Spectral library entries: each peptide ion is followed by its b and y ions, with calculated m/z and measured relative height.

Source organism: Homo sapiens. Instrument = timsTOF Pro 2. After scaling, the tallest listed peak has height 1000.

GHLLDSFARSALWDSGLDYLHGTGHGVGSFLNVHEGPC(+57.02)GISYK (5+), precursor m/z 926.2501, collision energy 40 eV
- (308.172, 398) <b(3)>
- (421.256, 475) <b(4)>
- (536.283, 439) <b(5)>
- (623.315, 786) <b(6)>
- (634.841, 571) <b(12)++>
- (770.383, 561) <b(7)>
- (785.394, 873) <b(14)++>
- (824.397, 607) <y(7)>
- (881.419, 184) <y(8)>
- (932.457, 607) <y(17)++>
- (971.476, 536) <b(18)++>
- (1010.461, 352) <y(9)>
- (1029.497, 367) <y(19)++>
- (1053.008, 1000) <b(19)++>
- (1109.550, 832) <b(20)++>
- (1147.520, 571) <y(10)>
- (1155.591, 571) <b(11)>
- (1246.589, 260) <y(11)>

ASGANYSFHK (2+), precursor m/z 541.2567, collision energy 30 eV
- (284.172, 540) <y(2)>
- (401.178, 783) <b(5)>
- (431.240, 592) <y(3)>
- (518.272, 776) <y(4)>
- (651.273, 665) <b(7)>
- (681.336, 1000) <y(5)>
- (795.378, 691) <y(6)>
- (866.416, 434) <y(7)>
- (923.437, 434) <y(8)>
- (1010.469, 322) <y(9)>

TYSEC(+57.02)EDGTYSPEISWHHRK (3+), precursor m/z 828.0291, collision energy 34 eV
- (352.150, 1000) <b(3)>
- (641.224, 547) <b(5)>
- (856.911, 805) <y(14)++>
- (885.293, 492) <b(7)>
- (963.527, 328) <y(7)>
- (1001.447, 164) <y(16)++>
- (1043.362, 383) <b(9)>
- (1065.969, 547) <y(17)++>
- (1109.484, 844) <y(18)++>
- (1189.623, 742) <y(9)>

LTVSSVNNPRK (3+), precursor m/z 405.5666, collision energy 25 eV
- (400.267, 344) <y(3)>
- (451.246, 624) <y(8)++>
- (488.271, 615) <b(5)>
- (500.780, 542) <y(9)++>
- (514.310, 1000) <y(4)>
- (551.304, 399) <y(10)++>
- (628.353, 729) <y(5)>
- (701.383, 330) <b(7)>
- (727.421, 202) <y(6)>
- (814.453, 459) <y(7)>
- (901.485, 472) <y(8)>
- (1000.553, 353) <y(9)>

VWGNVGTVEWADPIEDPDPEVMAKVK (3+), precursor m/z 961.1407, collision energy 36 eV
- (286.155, 1000) <b(2)>
- (343.176, 583) <b(3)>
- (445.313, 521) <y(4)>
- (451.262, 758) <y(8)++>
- (457.219, 915) <b(4)>
- (556.288, 422) <b(5)>
- (557.302, 199) <y(10)++>
- (576.354, 299) <y(5)>
- (613.309, 436) <b(6)>
- (614.816, 649) <y(11)++>
- (675.422, 242) <y(6)>
- (679.337, 541) <y(12)++>
- (714.357, 393) <b(7)>
- (784.405, 825) <y(14)++>
- (813.425, 280) <b(8)>
- (841.919, 602) <y(15)++>
- (877.438, 303) <y(16)++>
- (901.518, 375) <y(8)>
- (942.468, 863) <b(9)>
- (970.477, 488) <y(17)++>
- (1034.998, 351) <y(18)++>
- (1084.533, 360) <y(19)++>
- (1113.597, 398) <y(10)>
- (1128.547, 393) <b(10)>
- (1135.057, 446) <y(20)++>
- (1163.567, 455) <y(21)++>
- (1199.584, 100) <b(11)>
- (1270.123, 441) <y(23)++>
- (1298.634, 375) <y(24)++>
- (1314.611, 289) <b(12)>
- (1318.620, 446) <b(24)++>
- (1357.667, 142) <y(12)>

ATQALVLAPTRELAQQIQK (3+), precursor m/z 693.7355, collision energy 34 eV
- (301.151, 196) <b(3)>
- (358.208, 45) <y(6)++>
- (372.188, 211) <b(4)>
- (485.272, 106) <b(5)>
- (516.314, 136) <y(4)>
- (584.340, 174) <b(6)>
- (644.373, 158) <y(5)>
- (656.373, 615) <y(11)++>
- (691.891, 566) <y(12)++>
- (697.424, 204) <b(7)>
- (715.410, 211) <y(6)>
- (748.433, 1000) <y(13)++>
- (797.967, 751) <y(14)++>
- (828.494, 392) <y(7)>
- (854.509, 206) <y(15)++>
- (890.028, 351) <y(16)++>
- (954.057, 238) <y(17)++>
- (1495.859, 147) <y(13)>

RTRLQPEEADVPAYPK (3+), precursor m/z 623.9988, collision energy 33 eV
- (244.166, 824) <y(2)>
- (407.229, 536) <y(3)>
- (441.251, 811) <b(7)++>
- (505.773, 654) <b(8)++>
- (575.319, 248) <y(5)>
- (598.805, 797) <b(10)++>
- (608.298, 1000) <y(11)++>
- (648.339, 601) <b(11)++>
- (674.387, 392) <y(6)>
- (696.865, 686) <b(12)++>
- (732.384, 850) <b(13)++>
- (789.414, 301) <y(7)>
- (813.915, 621) <b(14)++>
- (989.494, 157) <y(9)>
- (1081.575, 556) <b(9)>
- (1118.536, 157) <y(10)>

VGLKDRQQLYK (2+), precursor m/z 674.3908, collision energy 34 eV
- (513.303, 1000) <b(5)>
- (835.478, 414) <y(6)>
- (925.521, 309) <b(8)>
- (950.505, 451) <y(7)>
- (1038.605, 420) <b(9)>
- (1201.669, 309) <b(10)>

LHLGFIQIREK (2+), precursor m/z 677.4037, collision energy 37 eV
- (251.150, 1000) <b(2)>
- (364.234, 385) <b(3)>
- (421.256, 500) <b(4)>
- (432.257, 382) <y(3)>
- (545.341, 217) <y(4)>
- (568.324, 391) <b(5)>
- (673.399, 155) <y(5)>
- (681.408, 224) <b(6)>
- (786.483, 290) <y(6)>
- (809.467, 240) <b(7)>
- (922.551, 237) <b(8)>
- (933.552, 230) <y(7)>
- (990.573, 974) <y(8)>
- (1103.657, 645) <y(9)>

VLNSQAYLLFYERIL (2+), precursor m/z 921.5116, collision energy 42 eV
- (213.160, 950) <b(2)>
- (327.203, 1000) <b(3)>
- (401.287, 918) <y(3)>
- (414.235, 736) <b(4)>
- (530.330, 572) <y(4)>
- (542.293, 648) <b(5)>
- (613.330, 377) <b(6)>
- (693.393, 981) <y(5)>
- (776.394, 648) <b(7)>
- (840.461, 780) <y(6)>
- (889.478, 868) <b(8)>
- (953.545, 447) <y(7)>
- (1002.562, 862) <b(9)>
- (1066.630, 428) <y(8)>
- (1149.630, 138) <b(10)>
- (1229.693, 736) <y(9)>
- (1300.730, 453) <y(10)>
- (1312.694, 302) <b(11)>
- (1428.789, 560) <y(11)>
- (1629.864, 358) <y(13)>